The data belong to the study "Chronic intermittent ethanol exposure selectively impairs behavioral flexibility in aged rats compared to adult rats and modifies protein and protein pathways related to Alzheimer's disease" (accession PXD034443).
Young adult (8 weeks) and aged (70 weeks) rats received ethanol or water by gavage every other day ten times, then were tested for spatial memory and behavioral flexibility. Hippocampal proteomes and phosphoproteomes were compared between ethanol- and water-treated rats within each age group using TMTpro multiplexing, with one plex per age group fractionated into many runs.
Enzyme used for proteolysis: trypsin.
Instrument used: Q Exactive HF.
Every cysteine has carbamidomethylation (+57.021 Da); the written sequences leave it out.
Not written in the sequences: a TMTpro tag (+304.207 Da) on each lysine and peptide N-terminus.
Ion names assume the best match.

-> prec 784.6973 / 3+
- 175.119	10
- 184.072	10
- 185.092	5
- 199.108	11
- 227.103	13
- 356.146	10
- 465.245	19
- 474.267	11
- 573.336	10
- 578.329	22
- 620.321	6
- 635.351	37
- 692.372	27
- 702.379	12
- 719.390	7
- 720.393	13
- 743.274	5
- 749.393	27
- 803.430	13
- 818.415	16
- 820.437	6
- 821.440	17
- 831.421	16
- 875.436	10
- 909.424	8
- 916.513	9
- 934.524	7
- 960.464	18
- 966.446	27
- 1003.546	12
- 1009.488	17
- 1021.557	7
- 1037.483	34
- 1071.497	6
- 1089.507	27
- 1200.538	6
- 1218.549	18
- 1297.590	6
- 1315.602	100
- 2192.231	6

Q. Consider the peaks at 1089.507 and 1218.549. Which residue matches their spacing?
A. For a gap of 129.042, the match is glutamate (E), with residue mass 129.043.

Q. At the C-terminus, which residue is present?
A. That is arginine (R).

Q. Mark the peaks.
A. 175.119 = y1 | 474.267 = y4 | 573.336 = y5 | 702.379 = y6 | 831.421 = y7 | 960.464 = y8 | 1089.507 = y9 | 1218.549 = y10 | 1315.602 = y11 | 465.245 = b1 | 578.329 = b2 | 635.351 = b3 | 692.372 = b4 | 749.393 = b5 | 909.424 = b6 | 966.446 = b7 | 1037.483 = b8 | 1071.497 = y9-H2O | 1200.538 = y10-H2O | 1297.590 = y11-H2O | 1009.488 = a8 | 199.108 = int PE-CO | 227.103 = int PE | 356.146 = int PEE | 743.274 = int PEEEEE

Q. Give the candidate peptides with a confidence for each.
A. CLGGGCGAPEEEEEVAVER (confidence 99%)

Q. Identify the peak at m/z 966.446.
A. That peak, m/z 966.446, is b7: the first 7 residues (CLGGGCG), charge 1+.

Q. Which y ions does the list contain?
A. y1, y4, y5, y6, y7, y8, y9, y10 and y11.

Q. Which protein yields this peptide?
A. Anoctamin (Ano8, A0A8I6GCQ3), residues 585 to 603.